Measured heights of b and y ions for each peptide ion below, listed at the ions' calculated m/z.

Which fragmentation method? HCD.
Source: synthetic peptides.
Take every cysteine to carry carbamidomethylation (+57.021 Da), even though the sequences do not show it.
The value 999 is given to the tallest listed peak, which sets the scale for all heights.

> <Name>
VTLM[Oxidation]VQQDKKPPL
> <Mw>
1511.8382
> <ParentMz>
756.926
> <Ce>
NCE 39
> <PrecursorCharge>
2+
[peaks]
• 132.102 — 4 <y(1)>
• 201.123 — 109 <b(2)>
• 229.155 — 824 <y(2)>
• 314.207 — 58 <b(3)>
• 326.207 — 999 <y(3)>
• 454.302 — 47 <y(4)>
• 461.243 — 98 <b(4)>
• 477.274 — 3 <y(8)++>
• 526.809 — 5 <y(9)++>
• 560.311 — 15 <b(5)>
• 582.397 — 14 <y(5)>
• 600.326 — 6 <y(10)++>
• 688.370 — 5 <b(6)>
• 697.424 — 9 <y(6)>
• 707.392 — 9 <y(12)++>
• 825.483 — 12 <y(7)>
• 953.541 — 8 <y(8)>
• 1052.610 — 8 <y(9)>
• 1187.645 — 5 <b(10)>
END

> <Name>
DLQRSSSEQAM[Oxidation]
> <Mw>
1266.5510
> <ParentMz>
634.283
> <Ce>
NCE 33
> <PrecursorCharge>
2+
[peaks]
• 166.053 — 999 <y(1)>
• 229.118 — 48 <b(2)>
• 237.090 — 639 <y(2)>
• 357.177 — 13 <b(3)>
• 365.149 — 44 <y(3)>
• 452.212 — 53 <b(8)++>
• 494.192 — 8 <y(4)>
• 513.278 — 70 <b(4)>
• 516.241 — 52 <b(9)++>
• 551.760 — 55 <b(10)++>
• 581.224 — 9 <y(5)>
• 600.310 — 72 <b(5)>
• 687.342 — 105 <b(6)>
• 755.288 — 4 <y(7)>
• 774.374 — 115 <b(7)>
• 903.417 — 399 <b(8)>
• 911.389 — 28 <y(8)>
• 1031.475 — 490 <b(9)>
• 1039.447 — 23 <y(9)>
• 1102.512 — 370 <b(10)>
END

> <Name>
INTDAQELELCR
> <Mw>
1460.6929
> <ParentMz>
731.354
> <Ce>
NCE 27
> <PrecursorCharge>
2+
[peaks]
• 175.119 — 188 <y(1)>
• 228.134 — 999 <b(2)>
• 329.182 — 235 <b(3)>
• 335.150 — 403 <y(2)>
• 444.209 — 172 <b(4)>
• 448.234 — 578 <y(3)>
• 474.234 — 41 <y(7)++>
• 509.753 — 38 <y(8)++>
• 515.246 — 118 <b(5)>
• 567.266 — 8 <y(9)++>
• 577.276 — 730 <y(4)>
• 617.790 — 110 <y(10)++>
• 643.305 — 98 <b(6)>
• 674.812 — 98 <y(11)++>
• 690.360 — 726 <y(5)>
• 772.347 — 103 <b(7)>
• 819.403 — 815 <y(6)>
• 885.431 — 33 <b(8)>
• 947.461 — 700 <y(7)>
• 1014.474 — 40 <b(9)>
• 1018.499 — 586 <y(8)>
• 1127.558 — 13 <b(10)>
• 1133.526 — 490 <y(9)>
• 1234.573 — 799 <y(10)>
• 1348.616 — 134 <y(11)>
END

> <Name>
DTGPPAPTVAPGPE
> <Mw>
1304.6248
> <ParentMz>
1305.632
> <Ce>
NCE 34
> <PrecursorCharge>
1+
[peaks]
• 245.113 — 327 <y(2)>
• 302.135 — 170 <y(3)>
• 371.156 — 71 <b(4)>
• 399.187 — 999 <y(4)>
• 468.209 — 60 <b(5)>
• 470.225 — 390 <y(5)>
• 539.246 — 452 <b(6)>
• 636.299 — 35 <b(7)>
• 737.346 — 63 <b(8)>
• 767.393 — 234 <y(8)>
• 836.415 — 185 <b(9)>
• 907.452 — 308 <b(10)>
• 935.483 — 14 <y(10)>
• 1032.536 — 220 <y(11)>
• 1061.526 — 13 <b(12)>
• 1089.557 — 51 <y(12)>
END

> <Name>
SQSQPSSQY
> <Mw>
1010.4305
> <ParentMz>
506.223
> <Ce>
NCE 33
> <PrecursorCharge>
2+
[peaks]
• 182.081 — 577 <y(1)>
• 216.098 — 999 <b(2)>
• 303.130 — 104 <b(3)>
• 310.140 — 65 <y(2)>
• 431.188 — 211 <b(4)>
• 484.204 — 50 <y(4)>
• 581.257 — 346 <y(5)>
• 615.273 — 51 <b(6)>
END

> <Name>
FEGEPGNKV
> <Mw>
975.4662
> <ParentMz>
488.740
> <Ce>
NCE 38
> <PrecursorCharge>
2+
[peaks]
• 118.086 — 17 <y(1)>
• 246.181 — 171 <y(2)>
• 257.653 — 47 <y(5)++>
• 277.118 — 365 <b(2)>
• 334.140 — 225 <b(3)>
• 360.224 — 79 <y(3)>
• 417.246 — 75 <y(4)>
• 463.182 — 14 <b(4)>
• 514.298 — 999 <y(5)>
• 643.341 — 13 <y(6)>
• 700.362 — 112 <y(7)>
• 829.405 — 65 <y(8)>
END

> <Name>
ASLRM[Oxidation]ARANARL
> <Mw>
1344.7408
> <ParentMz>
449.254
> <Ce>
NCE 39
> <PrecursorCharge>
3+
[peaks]
• 132.102 — 82 <y(1)>
• 159.076 — 156 <b(2)>
• 288.203 — 28 <y(2)>
• 350.714 — 35 <y(6)++>
• 359.240 — 82 <y(3)>
• 386.233 — 258 <y(7)++>
• 401.721 — 18 <b(7)++>
• 428.262 — 999 <b(4)>
• 459.751 — 27 <y(8)++>
• 473.283 — 114 <y(4)>
• 494.261 — 35 <b(9)++>
• 529.780 — 67 <b(10)++>
• 544.320 — 251 <y(5)>
END